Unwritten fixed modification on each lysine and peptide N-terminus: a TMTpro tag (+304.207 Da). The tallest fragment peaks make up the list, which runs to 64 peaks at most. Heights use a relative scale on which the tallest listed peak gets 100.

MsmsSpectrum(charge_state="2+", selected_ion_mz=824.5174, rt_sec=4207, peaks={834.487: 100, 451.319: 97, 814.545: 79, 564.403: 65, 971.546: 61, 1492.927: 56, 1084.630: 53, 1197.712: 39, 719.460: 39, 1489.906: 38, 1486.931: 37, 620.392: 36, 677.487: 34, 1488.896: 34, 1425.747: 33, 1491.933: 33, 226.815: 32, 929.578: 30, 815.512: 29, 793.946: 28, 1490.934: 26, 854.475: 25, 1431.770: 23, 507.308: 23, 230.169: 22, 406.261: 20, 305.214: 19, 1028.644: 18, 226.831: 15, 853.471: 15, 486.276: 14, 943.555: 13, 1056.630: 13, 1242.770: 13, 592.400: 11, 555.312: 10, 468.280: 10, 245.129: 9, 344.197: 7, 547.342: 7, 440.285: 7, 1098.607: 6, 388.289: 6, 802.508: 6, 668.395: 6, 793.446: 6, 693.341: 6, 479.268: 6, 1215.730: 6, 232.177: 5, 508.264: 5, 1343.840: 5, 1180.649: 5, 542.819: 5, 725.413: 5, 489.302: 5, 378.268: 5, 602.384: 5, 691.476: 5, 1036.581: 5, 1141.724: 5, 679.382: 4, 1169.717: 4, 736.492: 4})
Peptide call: TTLVDHLIK
P(correct): 99%
Mods: only the fixed ones; Precursor error: -0.8 ppm; Intensity explained: 60%; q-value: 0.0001; From protein: Large ribosomal subunit assembly factor BipA (typA, Q6MRF0); Location: 22-30; Taxon: Bdellovibrio bacteriovorus; Observed mass: 1647.020 Da
Fragment assignments: 451.319 y1, 564.403 y2, 677.487 y3, 814.545 y4, 929.578 y5, 1028.644 y6, 1141.724 y7, 1242.770 y8, 406.261 b1, 507.308 b2, 620.392 b3, 719.460 b4, 834.487 b5, 971.546 b6, 486.276 b6 2+, 1084.630 b7, 542.819 b7 2+, 1197.712 b8, 489.302 b2-H2O, 602.384 b3-H2O, 378.268 a1, 592.400 a3, 943.555 a6, 1056.630 a7, 1169.717 a8, 815.512 precursor-H2O 2+, 305.214 whole tag

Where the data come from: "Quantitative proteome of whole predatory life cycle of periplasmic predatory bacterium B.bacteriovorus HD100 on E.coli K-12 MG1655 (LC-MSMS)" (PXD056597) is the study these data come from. Sample species: Bdellovibrio bacteriovorus HD100. The sample: strain: HD100 and K-12 MG1655; material: cell pellet; genotype: wild type; medium: Ca/HEPES buffer. For digestion, trypsin was used. Spectra were acquired on Orbitrap Fusion Lumos.